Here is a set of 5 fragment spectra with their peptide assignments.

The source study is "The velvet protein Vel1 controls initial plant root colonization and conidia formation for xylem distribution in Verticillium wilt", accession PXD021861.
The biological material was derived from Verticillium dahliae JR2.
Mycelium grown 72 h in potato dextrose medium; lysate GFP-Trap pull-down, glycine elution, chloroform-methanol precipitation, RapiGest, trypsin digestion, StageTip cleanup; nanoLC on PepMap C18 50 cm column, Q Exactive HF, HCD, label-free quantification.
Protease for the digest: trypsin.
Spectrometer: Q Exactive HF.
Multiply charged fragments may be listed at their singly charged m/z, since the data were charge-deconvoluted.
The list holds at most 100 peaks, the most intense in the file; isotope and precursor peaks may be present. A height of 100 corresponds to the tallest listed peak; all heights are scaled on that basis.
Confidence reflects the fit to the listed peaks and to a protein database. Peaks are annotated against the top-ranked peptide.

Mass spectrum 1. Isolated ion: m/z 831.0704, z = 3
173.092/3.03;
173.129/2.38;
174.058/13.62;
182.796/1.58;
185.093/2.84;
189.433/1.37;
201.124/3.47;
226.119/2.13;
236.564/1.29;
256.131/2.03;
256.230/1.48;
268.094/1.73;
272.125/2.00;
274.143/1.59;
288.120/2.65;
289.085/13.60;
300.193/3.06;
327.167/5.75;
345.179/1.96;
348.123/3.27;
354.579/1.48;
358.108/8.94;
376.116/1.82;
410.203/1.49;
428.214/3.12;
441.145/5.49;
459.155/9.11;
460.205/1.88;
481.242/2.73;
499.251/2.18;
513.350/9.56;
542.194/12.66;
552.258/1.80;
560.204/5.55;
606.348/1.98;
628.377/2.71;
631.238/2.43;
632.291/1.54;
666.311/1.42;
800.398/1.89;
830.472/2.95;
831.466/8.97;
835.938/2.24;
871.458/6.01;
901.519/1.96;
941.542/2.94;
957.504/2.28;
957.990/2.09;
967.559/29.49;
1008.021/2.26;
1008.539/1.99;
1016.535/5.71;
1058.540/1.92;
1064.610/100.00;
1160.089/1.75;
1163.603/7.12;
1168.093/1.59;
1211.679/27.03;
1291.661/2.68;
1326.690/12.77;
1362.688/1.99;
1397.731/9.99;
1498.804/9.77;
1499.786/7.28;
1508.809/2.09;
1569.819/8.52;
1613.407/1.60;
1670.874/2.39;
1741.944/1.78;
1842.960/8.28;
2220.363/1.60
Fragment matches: 513.350 is y4, 628.377 is y5 +D, 967.559 is y8 +PLE, 1064.610 is y9 +P, 1211.679 is y10 +F, 606.348 is y10^2, 1326.690 is y11 +D, 1397.731 is y12 +A, 1498.804 is y13 +T, 1569.819 is y14 +A, 1670.874 is y15 +T, 835.938 is y15^2, 871.458 is y16^2 +A, 1842.960 is y17 +T, 957.504 is y18^2 +A, 1008.021 is y19^2 +T, 1058.540 is y20^2 +T, 174.058 is b1 +(+42.01)-M, 289.085 is b2 +D, 376.116 is b3 +S, 358.108 is b3-18, 459.155 is b4-18, 560.204 is b5-18, 631.238 is b6-18, 348.123 is a3, 173.092 is internal-TA, 288.120 is internal-TAD, 345.179 is internal-TATA
Candidate: (+42.01)-MDSTTATATATADFPPLEDRPIK
Match probability: 99%

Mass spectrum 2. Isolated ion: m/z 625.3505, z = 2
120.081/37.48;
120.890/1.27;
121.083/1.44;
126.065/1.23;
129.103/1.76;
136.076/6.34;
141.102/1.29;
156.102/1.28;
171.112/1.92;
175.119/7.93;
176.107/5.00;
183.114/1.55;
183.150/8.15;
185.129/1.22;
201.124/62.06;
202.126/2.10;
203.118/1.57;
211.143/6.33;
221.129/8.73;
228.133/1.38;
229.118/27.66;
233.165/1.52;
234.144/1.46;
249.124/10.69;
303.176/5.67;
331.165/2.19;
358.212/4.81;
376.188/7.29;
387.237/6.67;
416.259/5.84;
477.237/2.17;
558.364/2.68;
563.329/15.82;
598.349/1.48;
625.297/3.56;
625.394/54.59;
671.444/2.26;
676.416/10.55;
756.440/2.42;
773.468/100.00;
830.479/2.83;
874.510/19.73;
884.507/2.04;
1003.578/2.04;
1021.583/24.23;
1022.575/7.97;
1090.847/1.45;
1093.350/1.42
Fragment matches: 175.119 is y1 +R, 303.176 is y3 +GA, 416.259 is y4 +L, 563.329 is y5 +F, 676.416 is y6 +L, 773.468 is y7 +P, 387.237 is y7^2, 874.510 is y8 +T, 1021.583 is y9 +F, 229.118 is b2 +DI, 376.188 is b3 +F, 477.237 is b4 +T, 756.440 is y7-17, 1003.578 is y9-18, 201.124 is a2, 171.112 is internal-LG, 183.150 is internal-PL-28, 211.143 is internal-PL, 221.129 is internal-FT-28, 249.124 is internal-FT, 358.212 is internal-PLF, 120.081 is F immonium, 121.083 is F immonium 13C, 202.126 is a2 13C
Candidate: DIFTPLFLGAR
Match probability: 99%

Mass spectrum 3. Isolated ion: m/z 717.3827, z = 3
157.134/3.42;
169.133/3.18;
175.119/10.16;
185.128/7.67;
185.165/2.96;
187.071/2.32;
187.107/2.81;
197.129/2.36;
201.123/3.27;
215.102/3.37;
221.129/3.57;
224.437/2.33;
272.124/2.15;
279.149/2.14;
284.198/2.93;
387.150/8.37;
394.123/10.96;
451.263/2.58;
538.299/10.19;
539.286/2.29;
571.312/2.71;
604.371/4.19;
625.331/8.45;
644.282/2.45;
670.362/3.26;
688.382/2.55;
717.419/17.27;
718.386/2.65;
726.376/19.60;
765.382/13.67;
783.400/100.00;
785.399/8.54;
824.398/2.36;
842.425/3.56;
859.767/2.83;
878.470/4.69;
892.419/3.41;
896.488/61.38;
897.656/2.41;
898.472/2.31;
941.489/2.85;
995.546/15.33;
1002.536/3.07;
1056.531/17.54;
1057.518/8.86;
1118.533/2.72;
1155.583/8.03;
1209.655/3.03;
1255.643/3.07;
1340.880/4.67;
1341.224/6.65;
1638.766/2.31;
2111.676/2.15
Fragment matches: 175.119 is y1 +R, 451.263 is y3 +YL, 538.299 is y4 +S, 625.331 is y5 +S, 726.376 is y6 +T, 783.400 is y7 +G, 896.488 is y8 +I, 995.546 is y9 +V, 1209.655 is y11 +DV, 185.128 is b2 +LA, 284.198 is b3 +V, 571.312 is b6 +ETG, 785.399 is b8 +VD, 842.425 is b9 +G, 941.489 is b10 +V, 1056.531 is b11 +D, 1155.583 is b12 +V, 765.382 is y7-18, 878.470 is y8-18, 824.398 is b9-18, 157.134 is a2, 187.107 is internal-VD-28, 215.102 is internal-VD, 272.124 is internal-GVD, 387.150 is internal-DGVD
Candidate: LAVETGVDGVDVVIGTSSYLR
Match probability: 99%

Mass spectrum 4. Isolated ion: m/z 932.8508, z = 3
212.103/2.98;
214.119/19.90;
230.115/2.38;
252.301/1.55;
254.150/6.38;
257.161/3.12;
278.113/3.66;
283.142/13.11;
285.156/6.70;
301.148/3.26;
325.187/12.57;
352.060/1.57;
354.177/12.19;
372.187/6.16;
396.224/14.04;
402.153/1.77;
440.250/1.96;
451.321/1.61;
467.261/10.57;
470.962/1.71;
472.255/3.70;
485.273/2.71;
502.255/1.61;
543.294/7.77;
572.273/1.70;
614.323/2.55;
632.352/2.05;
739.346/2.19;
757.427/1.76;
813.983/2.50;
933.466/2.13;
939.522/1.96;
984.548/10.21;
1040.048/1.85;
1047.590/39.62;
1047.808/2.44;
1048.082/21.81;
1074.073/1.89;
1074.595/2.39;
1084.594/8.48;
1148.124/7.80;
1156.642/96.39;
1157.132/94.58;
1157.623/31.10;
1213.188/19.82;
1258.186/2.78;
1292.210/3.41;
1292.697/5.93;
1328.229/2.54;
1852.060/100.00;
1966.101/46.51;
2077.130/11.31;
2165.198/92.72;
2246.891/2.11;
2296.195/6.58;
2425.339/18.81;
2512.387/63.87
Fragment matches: 757.427 is y14^2, 813.983 is y15^2 +L, 1852.060 is y17 +PQ, 1966.101 is y18 +N, 1047.590 is y19^2 +Q, 2165.198 is y20 +A, 1156.642 is y21^2 +F, 2425.339 is y22 +I, 1213.188 is y22^2, 2512.387 is y23 +S, 1292.210 is y24^2 +A, 214.119 is b3 +AAA, 285.156 is b4 +A, 372.187 is b5 +S, 485.273 is b6 +I, 632.352 is b7 +F, 257.161 is y5-18^2, 2077.130 is y19-17, 1074.595 is y20-17^2, 1148.124 is y21-17^2, 354.177 is b5-18, 467.261 is b6-18, 614.323 is b7-18, 1040.048 is b20-17^2, 212.103 is internal-NP, 230.115 is internal-AAS, 1048.082 is y19^2 13C
Candidate: AAAASIFAQNPQLVQMIQGRLGSLVGR
Match probability: 90%

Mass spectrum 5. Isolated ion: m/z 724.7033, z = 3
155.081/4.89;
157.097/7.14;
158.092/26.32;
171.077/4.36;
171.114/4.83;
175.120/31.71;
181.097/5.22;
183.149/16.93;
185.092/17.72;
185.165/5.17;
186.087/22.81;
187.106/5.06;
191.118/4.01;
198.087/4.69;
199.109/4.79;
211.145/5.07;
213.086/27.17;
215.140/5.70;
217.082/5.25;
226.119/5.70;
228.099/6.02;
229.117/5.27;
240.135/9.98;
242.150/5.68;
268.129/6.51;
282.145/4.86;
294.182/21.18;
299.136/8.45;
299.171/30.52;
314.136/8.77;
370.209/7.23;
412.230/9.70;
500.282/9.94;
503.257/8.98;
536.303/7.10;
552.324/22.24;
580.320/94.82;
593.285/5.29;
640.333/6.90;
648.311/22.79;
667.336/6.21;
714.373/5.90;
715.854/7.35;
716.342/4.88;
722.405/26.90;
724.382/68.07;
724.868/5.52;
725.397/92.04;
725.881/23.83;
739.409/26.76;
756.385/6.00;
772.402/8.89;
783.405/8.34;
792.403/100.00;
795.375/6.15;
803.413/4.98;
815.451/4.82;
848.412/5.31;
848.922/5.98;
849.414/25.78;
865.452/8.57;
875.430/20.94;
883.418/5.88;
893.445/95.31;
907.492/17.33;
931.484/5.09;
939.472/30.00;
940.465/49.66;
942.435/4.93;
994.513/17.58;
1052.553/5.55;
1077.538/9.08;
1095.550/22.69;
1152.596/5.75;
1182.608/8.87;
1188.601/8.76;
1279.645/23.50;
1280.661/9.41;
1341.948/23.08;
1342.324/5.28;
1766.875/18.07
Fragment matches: 294.182 is y2 +FK, 536.303 is y4 +EI, 722.405 is y6 +SV, 907.492 is y8 +NA, 994.513 is y9 +S, 1095.550 is y10 +T, 1182.608 is y11 +S, 1279.645 is y12 +P, 640.333 is y12^2, 412.230 is b4, 580.320 is b6 +PA, 792.403 is b8 +PD, 893.445 is b9 +T, 1077.538 is b11 +PS, 883.418 is b18^2, 282.145 is b6-17^2, 875.430 is b9-18, 552.324 is a6, 865.452 is a9, 155.081 is internal-GP, 157.097 is internal-PS-28, 158.092 is internal-NA-28, 171.114 is internal-PT-28, 181.097 is internal-PT-18, 185.092 is internal-PS, 186.087 is internal-NA, 187.106 is internal-SV, 199.109 is internal-PT, 213.086 is internal-PD, 217.082 is internal-DT, 229.117 is internal-VE, 314.136 is internal-PDT
Candidate: RGPTPAPDTPSTSNASVEIFK
Match probability: 99%